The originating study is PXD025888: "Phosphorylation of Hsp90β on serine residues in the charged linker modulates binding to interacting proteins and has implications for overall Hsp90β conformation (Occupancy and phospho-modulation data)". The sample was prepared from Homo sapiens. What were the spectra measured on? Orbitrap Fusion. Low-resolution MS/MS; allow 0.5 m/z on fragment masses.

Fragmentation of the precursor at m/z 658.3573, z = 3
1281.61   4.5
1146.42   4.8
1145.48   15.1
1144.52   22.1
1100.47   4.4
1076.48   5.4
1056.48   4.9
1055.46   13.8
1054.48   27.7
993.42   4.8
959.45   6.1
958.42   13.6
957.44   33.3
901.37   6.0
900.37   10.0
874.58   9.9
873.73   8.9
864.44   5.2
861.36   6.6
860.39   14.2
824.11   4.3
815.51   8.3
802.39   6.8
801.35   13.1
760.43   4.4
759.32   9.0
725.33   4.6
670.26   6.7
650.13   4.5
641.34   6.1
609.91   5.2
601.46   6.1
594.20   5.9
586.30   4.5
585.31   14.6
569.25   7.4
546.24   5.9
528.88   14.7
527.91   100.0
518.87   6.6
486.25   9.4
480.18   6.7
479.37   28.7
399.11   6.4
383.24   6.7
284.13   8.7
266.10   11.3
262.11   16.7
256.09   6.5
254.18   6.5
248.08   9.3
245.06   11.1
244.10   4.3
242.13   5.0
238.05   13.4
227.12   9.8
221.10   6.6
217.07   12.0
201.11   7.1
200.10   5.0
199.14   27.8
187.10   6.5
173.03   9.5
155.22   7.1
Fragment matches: [(199.14, "a_2"), (1144.52, "y_10"), (1145.48, "y_10 isotope"), (266.10, "y_2-H2O"), (227.12, "b_2"), (873.73, "y_15 2+"), (284.13, "y_2"), (155.22, "y_1"), (383.24, "y_3"), (546.24, "y_4"), (1281.61, "y_11")]
Sequence: IITVEK[Label:13C(6)15N(2)]HPDADSLYVEK[Label:13C(6)15N(2)] (99%)
Modified residues: a heavy SILAC label on K6 and a heavy SILAC label on K17
Calculated mass: 1972.0488 Da
Precursor mass error: +0.6 ppm
Matched intensity: 18%
Protein: Tyrosine--tRNA ligase, cytoplasmic (YARS1, P54577)
Location: 375-391
Species: Homo sapiens
Observed mass: 1972.050 Da